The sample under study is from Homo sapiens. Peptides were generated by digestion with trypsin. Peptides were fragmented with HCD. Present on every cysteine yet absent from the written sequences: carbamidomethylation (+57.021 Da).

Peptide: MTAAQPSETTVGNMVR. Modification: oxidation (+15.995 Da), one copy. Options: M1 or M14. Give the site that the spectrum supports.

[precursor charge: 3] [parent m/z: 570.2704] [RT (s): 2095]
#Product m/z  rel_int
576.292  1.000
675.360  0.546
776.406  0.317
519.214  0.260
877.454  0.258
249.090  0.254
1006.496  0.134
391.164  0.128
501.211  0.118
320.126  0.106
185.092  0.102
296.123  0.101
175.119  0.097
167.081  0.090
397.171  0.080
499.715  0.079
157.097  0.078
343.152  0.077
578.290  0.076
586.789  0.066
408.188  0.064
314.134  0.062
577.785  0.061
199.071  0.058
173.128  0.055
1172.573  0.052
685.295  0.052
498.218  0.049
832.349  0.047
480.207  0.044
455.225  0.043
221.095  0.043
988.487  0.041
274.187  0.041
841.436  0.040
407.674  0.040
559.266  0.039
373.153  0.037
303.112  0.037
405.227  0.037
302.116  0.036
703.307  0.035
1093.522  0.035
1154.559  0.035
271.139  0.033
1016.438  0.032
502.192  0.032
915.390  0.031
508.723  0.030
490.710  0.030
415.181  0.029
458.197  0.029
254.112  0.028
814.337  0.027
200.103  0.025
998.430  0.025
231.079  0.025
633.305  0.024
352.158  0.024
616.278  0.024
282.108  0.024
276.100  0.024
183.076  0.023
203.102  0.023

The modification is located at M1, i.e. M[+15.9949]TAAQPSETTVGNMVR. Looking at y5 at 576.292, y6 at 675.360 and y7 at 776.406, the match is with M1, not with M14.

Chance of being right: 99%
Ions assigned: y5 (576.292), y6 (675.360), y7 (776.406), y8 (877.454), b2 (249.090), y9 (1006.496), b4 (391.164), b5-18 (501.211), b3 (320.126), b2-64 (185.092), int. PSE-18 (296.123), y1 (175.119), int. VG (157.097), y11-18^2 (586.789), int. PSE (314.134), y11-18 (1172.573), b7-18 (685.295), b8 (832.349), b5-64 (455.225), a2 (221.095), y9-18 (988.487), y2 (274.187), y5-17 (559.266), b4-18 (373.153), int. GNM (303.112), y3 (405.227), b3-18 (302.116), b7 (703.307), y10 (1093.522), int. AAQ (271.139), b10-18 (1016.438), b5-17 (502.192), b9-18 (915.390), int. PSET (415.181), b8-18 (814.337), int. AQ (200.103), b2-18 (231.079), b6 (616.278), int. TT (203.102)